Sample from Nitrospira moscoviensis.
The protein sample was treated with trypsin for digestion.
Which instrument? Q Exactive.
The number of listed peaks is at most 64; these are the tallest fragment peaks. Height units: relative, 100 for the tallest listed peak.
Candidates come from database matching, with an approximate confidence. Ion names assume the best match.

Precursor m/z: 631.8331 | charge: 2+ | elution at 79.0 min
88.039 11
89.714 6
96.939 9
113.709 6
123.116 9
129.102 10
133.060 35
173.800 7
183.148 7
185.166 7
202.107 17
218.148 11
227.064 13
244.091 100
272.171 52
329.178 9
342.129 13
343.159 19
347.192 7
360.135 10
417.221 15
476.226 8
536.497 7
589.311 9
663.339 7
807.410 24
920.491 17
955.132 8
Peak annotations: 88.039 (a1); 129.102 (y1-H2O); 218.148 (y2); 227.064 (b2-NH3); 244.091 (b2); 329.178 (y3-H2O); 343.159 (b3); 347.192 (y3); 476.226 (y4); 589.311 (y5); 807.410 (y7); 920.491 (y8)
Peptide call: DQVIAFLEEAK
ID confidence: 99%
Chemical formula: C57H91N13O19
Theoretical neutral mass: 1261.6554 Da
Residues the ladder does not order: D1-Q2, A5-F6, A10-K11